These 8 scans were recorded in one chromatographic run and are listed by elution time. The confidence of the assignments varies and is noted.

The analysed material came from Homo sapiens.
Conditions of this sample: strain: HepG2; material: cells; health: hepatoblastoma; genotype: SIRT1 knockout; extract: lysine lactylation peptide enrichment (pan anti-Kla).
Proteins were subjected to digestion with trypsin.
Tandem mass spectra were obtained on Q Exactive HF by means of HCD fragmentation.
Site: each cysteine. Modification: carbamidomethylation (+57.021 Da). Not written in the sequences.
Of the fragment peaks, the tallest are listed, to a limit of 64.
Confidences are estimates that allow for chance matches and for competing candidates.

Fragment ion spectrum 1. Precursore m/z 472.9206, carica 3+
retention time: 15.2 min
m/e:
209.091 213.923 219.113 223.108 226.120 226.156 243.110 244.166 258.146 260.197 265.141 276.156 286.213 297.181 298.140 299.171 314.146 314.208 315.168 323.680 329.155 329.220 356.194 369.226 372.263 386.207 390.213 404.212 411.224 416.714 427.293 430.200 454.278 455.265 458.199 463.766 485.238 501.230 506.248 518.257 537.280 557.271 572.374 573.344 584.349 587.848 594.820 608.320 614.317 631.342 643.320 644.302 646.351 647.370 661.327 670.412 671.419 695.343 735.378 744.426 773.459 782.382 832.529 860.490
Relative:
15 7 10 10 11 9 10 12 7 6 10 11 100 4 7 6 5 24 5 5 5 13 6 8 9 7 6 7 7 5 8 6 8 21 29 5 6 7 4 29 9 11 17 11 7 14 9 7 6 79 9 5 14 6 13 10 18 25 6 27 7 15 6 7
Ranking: {"GRDEVSK(lac)NQALK": "tentative"}
Fragment matches: 458.20 b4; 314.21 y3-NH3; 573.34 y5; 557.27 b5; 773.46 y6; 860.49 y7; 260.20 y2; 314.15 b6-NH3^2+; 644.30 b6; 329.16 b3

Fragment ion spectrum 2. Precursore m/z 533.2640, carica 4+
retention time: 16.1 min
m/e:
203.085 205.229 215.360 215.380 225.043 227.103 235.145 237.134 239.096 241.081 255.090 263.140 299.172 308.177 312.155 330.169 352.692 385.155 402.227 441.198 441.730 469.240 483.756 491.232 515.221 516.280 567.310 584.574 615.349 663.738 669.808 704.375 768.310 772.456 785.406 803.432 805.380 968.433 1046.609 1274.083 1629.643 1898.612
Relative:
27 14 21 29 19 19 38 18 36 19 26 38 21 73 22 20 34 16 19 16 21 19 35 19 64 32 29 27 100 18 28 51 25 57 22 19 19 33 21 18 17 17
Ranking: {"K(lac)ETKPEPM(ox)EEDLPENKK": "tentative"}
Fragment matches: 615.35 y5; 308.18 y5^2+; 312.16 b2-H2O; 785.41 b6; 299.17 y5-H2O^2+; 441.73 b7^2+; 330.17 b2; 469.24 internal PENK

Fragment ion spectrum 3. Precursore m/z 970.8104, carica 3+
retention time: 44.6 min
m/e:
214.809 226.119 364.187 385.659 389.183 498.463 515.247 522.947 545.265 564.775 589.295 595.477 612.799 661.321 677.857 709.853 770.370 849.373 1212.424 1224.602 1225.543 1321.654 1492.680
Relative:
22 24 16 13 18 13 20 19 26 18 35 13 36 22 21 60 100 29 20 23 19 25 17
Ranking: {"GADK(lac)AKPPPGGGEQEPPPPPAPQDVEM(ox)K isolated at M+1": "doubtful"}
Fragment matches: 709.85 y13^2+; 612.80 y11^2+; 1321.65 y12; 1224.60 y11; 661.32 y12^2+; 677.86 y13-CH4SO^2+; 515.25 b5

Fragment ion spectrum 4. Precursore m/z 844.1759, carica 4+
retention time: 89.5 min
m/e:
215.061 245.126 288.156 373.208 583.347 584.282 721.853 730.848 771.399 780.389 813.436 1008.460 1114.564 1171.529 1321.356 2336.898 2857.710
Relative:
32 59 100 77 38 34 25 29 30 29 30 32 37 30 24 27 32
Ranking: {"SK(lac)VGGTKPAGGDFGEVLNSAANASATTTEPLPEK": "doubtful"}
Fragment matches: 288.16 b2; 373.21 y3; 583.35 y5; 813.44 y7; 780.39 b16^2+; 730.85 b15^2+; 721.85 b15-H2O^2+

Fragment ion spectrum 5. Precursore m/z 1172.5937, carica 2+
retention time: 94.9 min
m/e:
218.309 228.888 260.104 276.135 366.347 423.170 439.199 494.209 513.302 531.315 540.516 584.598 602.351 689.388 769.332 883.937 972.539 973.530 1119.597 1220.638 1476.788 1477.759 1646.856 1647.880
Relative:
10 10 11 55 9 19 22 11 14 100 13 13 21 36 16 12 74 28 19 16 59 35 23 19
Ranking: {"FQYCVAVGAQTFPSVSAPSK(lac)K": "leaning"}
Fragment matches: 531.32 y4; 972.54 y9; 1476.79 y14; 276.14 b2; 689.39 y6; 1646.86 y16; 439.20 b3; 602.35 y5; 1119.60 y10; 423.17 internal YCV; 769.33 b6; 1220.64 y11; 513.30 y4-H2O; 494.21 internal YCVA

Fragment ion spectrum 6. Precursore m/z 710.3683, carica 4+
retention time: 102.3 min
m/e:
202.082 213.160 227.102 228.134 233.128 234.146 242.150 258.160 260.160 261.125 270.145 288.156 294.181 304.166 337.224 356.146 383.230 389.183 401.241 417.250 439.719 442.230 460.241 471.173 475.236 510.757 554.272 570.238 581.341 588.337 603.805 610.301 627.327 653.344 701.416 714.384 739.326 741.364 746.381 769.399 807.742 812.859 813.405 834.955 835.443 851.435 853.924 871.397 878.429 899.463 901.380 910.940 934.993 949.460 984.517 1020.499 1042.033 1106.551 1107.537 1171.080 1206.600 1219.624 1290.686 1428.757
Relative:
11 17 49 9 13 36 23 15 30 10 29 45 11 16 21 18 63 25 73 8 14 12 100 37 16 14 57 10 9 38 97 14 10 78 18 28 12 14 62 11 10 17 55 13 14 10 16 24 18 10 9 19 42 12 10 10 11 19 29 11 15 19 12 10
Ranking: {"K(lac)SLPEEDVAEIQHAEEFLIKPESK": "leaning"}
Fragment matches: 460.24 y4; 401.24 b3; 383.23 b3-H2O; 813.41 y21^3+; 227.10 internal PE; 288.16 b2; 934.99 y16^2+; 588.34 y5; 471.17 internal PEED; 234.15 y2; 260.16 a2; 270.15 b2-H2O; 714.38 y12^2+; 871.40 b7; 242.15 internal IQ; 1219.62 y21^2+; 1106.55 y19^2+; 701.42 y6; 356.15 internal PEE; 610.30 b5-NH3; 834.96 y14^2+; 1290.69 y11; 442.23 y4-H2O; 1042.03 y18^2+; 769.40 y13-H2O^2+; 1171.08 y20^2+; 570.24 internal PEEDV; 627.33 b5; 899.46 y15^2+; 984.52 y17^2+

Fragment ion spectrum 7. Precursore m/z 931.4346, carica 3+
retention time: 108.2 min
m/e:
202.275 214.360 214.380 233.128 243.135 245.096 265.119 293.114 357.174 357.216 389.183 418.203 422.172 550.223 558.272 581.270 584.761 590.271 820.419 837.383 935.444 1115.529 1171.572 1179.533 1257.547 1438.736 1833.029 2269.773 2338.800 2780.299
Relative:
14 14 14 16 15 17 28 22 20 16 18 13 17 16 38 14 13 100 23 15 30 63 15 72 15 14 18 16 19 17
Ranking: {"EYFGAFGEIENIELPM(ox)DTK(lac)TNER isolated at M+1": "tentative"}
Fragment matches: 590.27 y9^2+; 1179.53 y9; 558.27 y9-CH4SO^2+; 935.44 y7; 265.12 a2; 820.42 y6; 293.11 b2; 245.10 internal PM(ox); 422.17 b3-H2O; 243.14 internal EI; 1257.55 b11; 581.27 y9-H2O^2+; 418.20 y3

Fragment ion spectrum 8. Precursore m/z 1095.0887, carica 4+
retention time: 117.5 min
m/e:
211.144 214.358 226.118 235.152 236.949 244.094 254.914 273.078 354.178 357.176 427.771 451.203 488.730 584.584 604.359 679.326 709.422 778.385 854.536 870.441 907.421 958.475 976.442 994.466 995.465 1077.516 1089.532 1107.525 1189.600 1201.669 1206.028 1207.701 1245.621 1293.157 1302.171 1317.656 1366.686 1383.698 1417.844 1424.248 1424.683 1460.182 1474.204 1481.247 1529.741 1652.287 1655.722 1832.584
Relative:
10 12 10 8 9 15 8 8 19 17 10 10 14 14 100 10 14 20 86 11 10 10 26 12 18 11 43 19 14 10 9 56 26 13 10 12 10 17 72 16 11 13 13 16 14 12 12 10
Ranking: {"NAQHVEVESIPLPDMPHAPSNILIQ(deam)DIPLPGAQPPSILK(lac)K": "doubtful", "NAQHVEVESIPLPDMPHAPSNILIQDIPLPGAQPPSILK(lac)K isolated at M+1": "doubtful"}
A deamidated peptide is hard to tell from a heavier isotope of the unmodified one.
Fragment matches, assuming the first: 604.36 y11^2+; 854.54 y7; 1417.84 y13; 1207.70 y11; 1089.53 b10-H2O; 976.44 b9-H2O; 1245.62 b23^2+; 778.39 b7; 354.18 internal PGAQ; 1107.53 b10; 709.42 y13^2+; 488.73 b9-H2O^2+; 1529.74 b14; 1293.16 b24-H2O^2+; 1317.66 b12; 994.47 b9; 870.44 b16-H2O^2+; 907.42 b8; 427.77 y7^2+; 211.14 internal IP; 1302.17 b24^2+; 451.20 b4; 226.12 internal QP; 679.33 b6; 1366.69 b25^2+